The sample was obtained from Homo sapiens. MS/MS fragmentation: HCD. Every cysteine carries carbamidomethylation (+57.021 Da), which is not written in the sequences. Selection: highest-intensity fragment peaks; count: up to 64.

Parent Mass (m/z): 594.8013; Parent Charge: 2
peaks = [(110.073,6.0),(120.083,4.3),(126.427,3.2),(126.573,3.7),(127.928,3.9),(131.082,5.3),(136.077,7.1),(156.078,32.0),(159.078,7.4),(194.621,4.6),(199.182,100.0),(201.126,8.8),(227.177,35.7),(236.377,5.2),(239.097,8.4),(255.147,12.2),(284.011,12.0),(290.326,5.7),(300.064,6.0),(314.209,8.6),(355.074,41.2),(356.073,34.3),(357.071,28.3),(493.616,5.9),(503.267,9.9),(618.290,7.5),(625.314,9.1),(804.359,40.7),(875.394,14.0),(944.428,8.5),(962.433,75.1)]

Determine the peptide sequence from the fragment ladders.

For precursor m/z 594.8013 and charge 2+: neutral mass 1187.588 Da.

y ions in order from the C-terminus, measured from water plus a proton (19.018):
y1 156.078: +137.060 = H
y2 255.147: +99.069 = V
y4 503.267: +248.120 = a gap, perhaps F + T
y5 618.290: +115.023 = D
y(n) 804.359: +186.069 = a gap, perhaps W, or A + D, or E + G
y(n) 875.394: +71.035 = A
y(n) 962.433: +87.039 = S
Subtracting the last y ion from MH+: 226.16 = maybe L/I + L/I

b ions read from the N-terminal end; the starting point is a proton (1.007):
b2 227.177: +226.170 = maybe L/I + L/I
b3 314.209: +87.032 = S

Reading, N- to C-terminus: [226.170]SA[186.069]D[248.120]VH (unresolved stretches are given as masses).

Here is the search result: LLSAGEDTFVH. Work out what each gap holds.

226.170 Da is LL, whose residues add up to 226.168.
186.069 Da is GE, whose residues add up to 186.064.
248.120 Da is TF, whose residues add up to 248.116.
Total: 1187.582 Da calculated, 1187.588 Da from the precursor.

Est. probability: 99%
Identified fragments: y1 (156.08) | y2 (255.15) | y4 (503.27) | y5 (618.29) | y7 (804.36) | y8 (875.39) | y9 (962.43) | b2 (227.18) | b3 (314.21) | y9-H2O (944.43) | a2 (199.18) | int SA-CO (131.08) | int SA (159.08) | int LS (201.13) | imm(H) (110.07) | imm(F) (120.08)